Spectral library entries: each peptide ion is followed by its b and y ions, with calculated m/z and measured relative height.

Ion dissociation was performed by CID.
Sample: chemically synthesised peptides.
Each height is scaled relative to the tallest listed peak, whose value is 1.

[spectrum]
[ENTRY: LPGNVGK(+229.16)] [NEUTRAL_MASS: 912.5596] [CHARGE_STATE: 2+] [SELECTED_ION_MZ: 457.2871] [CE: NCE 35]
433.2972, 1.000 <y2> / 400.7450, 0.800 <y6^2> / 532.3656, 0.260 <y3> / 481.2769, 0.240 <b5> / 703.4300, 0.230 <y5> / 382.2085, 0.130 <b4> / 376.2757, 0.110 <y1> / 646.4086, 0.050 <y4> /
211.1441, 0.040 <b2> / 268.1656, 0.030 <b3> / 323.7079, 0.020 <y4^2> / 352.2186, 0.020 <y5^2> / 538.2984, 0.020 <b6> / 800.4828, 0.010 <y6>

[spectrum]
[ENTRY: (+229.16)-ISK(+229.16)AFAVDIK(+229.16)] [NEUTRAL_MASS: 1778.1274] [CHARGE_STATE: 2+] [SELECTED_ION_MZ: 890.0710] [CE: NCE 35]
1290.7822, 1.000 <b8> / 489.3598, 0.870 <y2> / 645.8947, 0.210 <b8^2> / 376.2757, 0.200 <y1> / 718.9475, 0.180 <y9^2> / 858.5813, 0.180 <b4> / 1076.6869, 0.160 <b6> / 1175.7552, 0.150 <b7> /
787.5442, 0.140 <b3> / 604.3867, 0.130 <y3> / 992.5978, 0.130 <y7> / 1005.6497, 0.130 <b5> / 774.4922, 0.110 <y5> / 921.5607, 0.110 <y6> / 1403.8662, 0.100 <b9> / 1436.8877, 0.100 <y9> /
703.4551, 0.080 <y4> / 702.4368, 0.050 <b9^2> / 343.2543, 0.040 <b1> / 675.4315, 0.040 <y8^2> / 538.8470, 0.030 <b6^2> / 430.2863, 0.020 <b2> / 503.3285, 0.020 <b5^2> / 588.3813, 0.020 <b7^2> /
1349.8557, 0.020 <y8>

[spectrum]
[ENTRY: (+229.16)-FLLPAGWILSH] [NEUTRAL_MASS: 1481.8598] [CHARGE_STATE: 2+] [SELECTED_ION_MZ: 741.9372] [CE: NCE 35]
1327.7976, 1.000 <b10> / 1014.5974, 0.909 <b7> / 1127.6815, 0.886 <b8> / 603.4067, 0.750 <b3> / 828.5181, 0.625 <b6> / 1240.7655, 0.386 <b9> / 553.8215, 0.364 <y10^2> / 356.1928, 0.273 <y3> /
490.3227, 0.273 <b2> / 655.3562, 0.273 <y5> / 880.4676, 0.205 <y8> / 700.4595, 0.193 <b4> / 1106.6357, 0.193 <y10> / 328.1818, 0.148 <y5^2> / 469.2769, 0.102 <y4> / 771.4966, 0.102 <b5> /
712.3777, 0.091 <y6> / 377.2386, 0.080 <b1> / 243.1088, 0.068 <y2> / 783.4148, 0.045 <y7>

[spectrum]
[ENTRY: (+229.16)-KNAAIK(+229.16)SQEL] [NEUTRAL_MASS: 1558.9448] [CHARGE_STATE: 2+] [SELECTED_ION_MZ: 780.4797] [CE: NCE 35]
714.9324, 1.000 <b9^2> / 543.3452, 0.400 <b3> / 650.4111, 0.350 <b8^2> / 586.3818, 0.160 <b7^2> / 833.4930, 0.160 <y5> / 727.4664, 0.130 <b5> / 614.3823, 0.100 <b4> / 472.3081, 0.070 <b2> /
1017.6142, 0.060 <y7> / 946.5771, 0.050 <y6> / 1088.6512, 0.050 <y8> / 544.8293, 0.020 <y8^2> / 1084.7242, 0.020 <b6> / 1202.6942, 0.020 <y9> / 358.2652, 0.010 <b1> / 509.3107, 0.010 <y7^2> /
601.8508, 0.010 <y9^2>

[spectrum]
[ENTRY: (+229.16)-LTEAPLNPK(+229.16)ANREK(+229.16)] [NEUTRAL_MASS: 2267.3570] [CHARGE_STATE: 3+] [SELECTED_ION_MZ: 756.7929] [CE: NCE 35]
963.5623, 1.000 <y13^2> / 848.5172, 0.754 <y11^2> / 812.9986, 0.646 <y10^2> / 573.3445, 0.385 <b3> / 650.9087, 0.369 <y7^2> / 644.3817, 0.277 <b4> / 913.0385, 0.246 <y12^2> / 707.9302, 0.231 <y8^2> /
747.4583, 0.215 <b10^2> / 376.2757, 0.200 <y1> / 343.2543, 0.169 <b1> / 804.4797, 0.154 <b11^2> / 968.5614, 0.154 <b7> / 711.9397, 0.138 <b9^2> / 444.3019, 0.092 <b2> / 505.3183, 0.077 <y2> /
741.4344, 0.077 <b5> / 947.0516, 0.077 <b13^2> / 1300.8102, 0.077 <y7> / 882.5303, 0.062 <b12^2> / 846.4995, 0.046 <y5> / 854.5185, 0.046 <b6> / 602.3823, 0.031 <y6^2> / 661.4194, 0.031 <y3> /
764.4722, 0.031 <y9^2> / 775.4623, 0.031 <y4> / 1414.8530, 0.031 <y8> / 423.7534, 0.015 <y5^2> / 1624.9899, 0.015 <y10>

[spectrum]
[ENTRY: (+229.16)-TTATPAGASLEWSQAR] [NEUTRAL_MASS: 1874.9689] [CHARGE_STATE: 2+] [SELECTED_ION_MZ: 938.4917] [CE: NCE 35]
1272.6332, 1.000 <y12> / 604.3503, 0.430 <b4> / 647.3260, 0.260 <y5> / 503.3027, 0.250 <b3> / 1229.6575, 0.220 <b11> / 1373.6808, 0.200 <y13> / 432.2656, 0.140 <b2> / 1104.5432, 0.140 <y10> /
1545.7656, 0.130 <y15> / 1444.7179, 0.110 <y14> / 976.4847, 0.100 <y8> / 772.4402, 0.080 <b6> / 900.4988, 0.080 <b8> / 331.2179, 0.070 <b1> / 829.4617, 0.060 <b7> / 1175.5803, 0.060 <y11> /
776.3686, 0.050 <y6> / 987.5308, 0.050 <b9> / 1047.5217, 0.050 <y9> / 889.4526, 0.040 <y7> / 1100.6149, 0.040 <b10> / 1415.7368, 0.040 <b12> / 1701.8645, 0.040 <b15> / 461.2467, 0.030 <y4> /
773.3864, 0.020 <y15^2> / 1502.7688, 0.020 <b13> / 636.8202, 0.010 <y12^2> / 1630.8274, 0.010 <b14>

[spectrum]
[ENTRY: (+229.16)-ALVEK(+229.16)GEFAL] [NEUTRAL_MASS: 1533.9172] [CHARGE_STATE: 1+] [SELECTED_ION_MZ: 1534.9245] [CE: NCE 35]
1403.8298, 1.000 <b9> / 1332.7927, 0.890 <b8> / 1185.7244, 0.810 <b7> / 999.6603, 0.440 <b5> / 893.5294, 0.280 <y6> / 1056.6818, 0.200 <b6> / 1022.5720, 0.190 <y7> / 1234.7245, 0.190 <y9> /
1121.6404, 0.120 <y8> / 642.4024, 0.110 <b4> / 513.3598, 0.050 <b3>

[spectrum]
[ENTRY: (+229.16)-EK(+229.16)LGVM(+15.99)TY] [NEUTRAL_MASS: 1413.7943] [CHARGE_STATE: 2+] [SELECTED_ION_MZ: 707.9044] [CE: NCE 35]
493.3260, 1.000 <b5^2> / 566.8436, 0.940 <b6^2> / 617.3675, 0.630 <b7^2> / 985.6447, 0.290 <b5> / 443.7917, 0.280 <b4^2> / 359.2128, 0.230 <b1> / 699.3382, 0.210 <y6> / 829.5547, 0.140 <b3> /
1056.5961, 0.120 <y7> / 716.4707, 0.100 <b2> / 886.5762, 0.100 <b4> / 430.1642, 0.040 <y3> / 1132.6801, 0.040 <b6> / 283.1288, 0.030 <y2> / 529.2327, 0.010 <y4>

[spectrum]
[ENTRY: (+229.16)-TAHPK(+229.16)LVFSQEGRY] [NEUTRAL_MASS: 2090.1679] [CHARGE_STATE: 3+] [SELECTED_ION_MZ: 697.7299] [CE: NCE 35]
776.9379, 1.000 <y11^2> / 848.9930, 0.330 <b11^2> / 539.3139, 0.310 <b3> / 603.3922, 0.250 <b7^2> / 676.9264, 0.220 <b8^2> / 886.4053, 0.190 <y7> / 877.5037, 0.170 <b12^2> / 553.8580, 0.150 <b6^2> /
497.3159, 0.130 <b5^2> / 395.2037, 0.120 <y3> / 402.2550, 0.110 <b2> / 652.3049, 0.090 <y5> / 845.4673, 0.090 <y12^2> / 880.9859, 0.090 <y13^2> / 985.4738, 0.070 <y8> / 739.3369, 0.060 <y6> /
331.2179, 0.050 <b1> / 784.4717, 0.050 <b10^2> / 1098.5579, 0.050 <y9> / 720.4424, 0.040 <b9^2> / 728.4115, 0.040 <y10^2> / 636.3667, 0.030 <b4> / 524.2463, 0.020 <y4> / 549.7825, 0.020 <y9^2> /
1552.8685, 0.020 <y11> / 493.2405, 0.010 <y8^2> / 955.5543, 0.010 <b13^2>

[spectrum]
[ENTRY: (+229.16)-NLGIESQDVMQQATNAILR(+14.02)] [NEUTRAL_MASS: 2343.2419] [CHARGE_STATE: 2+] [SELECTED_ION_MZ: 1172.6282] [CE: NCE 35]
1086.5629, 1.000 <b8> / 1258.6936, 0.600 <y11> / 756.4453, 0.590 <b5> / 514.3187, 0.350 <b3> / 627.4027, 0.330 <b4> / 1588.8112, 0.280 <y14> / 1028.5847, 0.240 <y9> / 1185.6312, 0.220 <b9> /
1159.6252, 0.210 <y10> / 457.2972, 0.200 <b2> / 1316.6718, 0.200 <b10> / 843.4774, 0.190 <b6> / 971.5359, 0.190 <b7> / 772.4676, 0.180 <y7> / 900.5261, 0.180 <y8> / 1373.7206, 0.170 <y12> /
701.4304, 0.140 <y6> / 1444.7303, 0.140 <b11> / 1572.7889, 0.140 <b12> / 1717.8538, 0.140 <y15> / 600.3828, 0.130 <y5> / 344.2131, 0.120 <b1> / 1887.9592, 0.090 <y17> / 486.3398, 0.060 <y4> /
1501.7792, 0.060 <y13> / 629.8505, 0.050 <y11^2> / 1643.8260, 0.040 <b13> / 944.4833, 0.030 <y17^2> / 415.3027, 0.020 <y3> / 1744.8737, 0.020 <b14> / 1830.9379, 0.020 <y16> / 1001.0253, 0.010 <y18^2> /
1858.9166, 0.010 <b15> / 1929.9537, 0.010 <b16>

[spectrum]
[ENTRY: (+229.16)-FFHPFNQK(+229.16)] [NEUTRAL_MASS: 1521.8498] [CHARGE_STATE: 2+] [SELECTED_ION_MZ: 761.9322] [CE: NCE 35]
862.4984, 1.000 <y5> / 661.3660, 0.530 <b3> / 524.3070, 0.240 <b2> / 377.2386, 0.170 <b1> / 1146.6257, 0.140 <y7> / 999.5573, 0.130 <y6> / 618.3773, 0.110 <y3> / 1147.5886, 0.100 <b7> /
376.2757, 0.080 <y1> / 504.3343, 0.050 <y2> / 573.8165, 0.050 <y7^2> / 1019.5300, 0.050 <b6> / 765.4457, 0.040 <y4> / 905.4871, 0.040 <b5> / 431.7528, 0.020 <y5^2> / 500.2823, 0.020 <y6^2> /
574.2980, 0.020 <b7^2>

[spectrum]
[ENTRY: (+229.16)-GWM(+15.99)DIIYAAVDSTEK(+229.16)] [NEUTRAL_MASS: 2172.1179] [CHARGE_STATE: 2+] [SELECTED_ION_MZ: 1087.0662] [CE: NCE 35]
693.3980, 1.000 <y4> / 1438.7991, 0.630 <y11> / 1212.6310, 0.600 <y9> / 735.3333, 0.390 <b4> / 1049.5676, 0.390 <y8> / 1480.7344, 0.380 <b11> / 978.5305, 0.370 <y7> / 1325.7150, 0.360 <y10> /
808.4250, 0.320 <y5> / 961.5015, 0.320 <b6> / 848.4174, 0.240 <b5> / 907.4934, 0.230 <y6> / 1195.6019, 0.220 <b8> / 376.2757, 0.200 <y1> / 473.2710, 0.190 <b2> / 1124.5648, 0.190 <b7> /
1266.6390, 0.140 <b9> / 1365.7074, 0.110 <b10> / 943.9740, 0.100 <y14^2> / 505.3183, 0.090 <y2> / 1553.8260, 0.080 <y12> / 1797.8567, 0.080 <b14> / 606.3660, 0.060 <y3> / 1700.8615, 0.050 <y13> /
620.3064, 0.030 <b3> / 1567.7664, 0.030 <b12> / 777.4166, 0.010 <y12^2> / 1668.8141, 0.010 <b13>

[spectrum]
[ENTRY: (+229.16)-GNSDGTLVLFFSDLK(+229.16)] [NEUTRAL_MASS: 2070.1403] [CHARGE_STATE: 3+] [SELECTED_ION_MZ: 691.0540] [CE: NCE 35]
489.3598, 1.000 <y2> / 376.2757, 0.850 <y1> / 604.3867, 0.390 <y3> / 655.8997, 0.270 <y9^2> / 838.4872, 0.190 <y5> / 973.5152, 0.170 <b8> / 603.2936, 0.160 <b4> / 1086.5992, 0.160 <b9> /
792.4478, 0.130 <y12^2> / 1233.6677, 0.120 <b10> / 660.3151, 0.080 <b5> / 488.2666, 0.070 <b3> / 599.3577, 0.060 <y8^2> / 706.4235, 0.050 <y10^2> / 734.9343, 0.050 <y11^2> / 874.4468, 0.050 <b7> /
419.7472, 0.040 <y5^2> / 493.2814, 0.040 <y6^2> / 761.3627, 0.040 <b6> / 985.5556, 0.040 <y6> / 549.8235, 0.030 <y7^2> / 835.9637, 0.020 <y13^2> / 1582.7950, 0.020 <b13> / 245.1835, 0.010 <y2^2> /
401.2346, 0.010 <b2>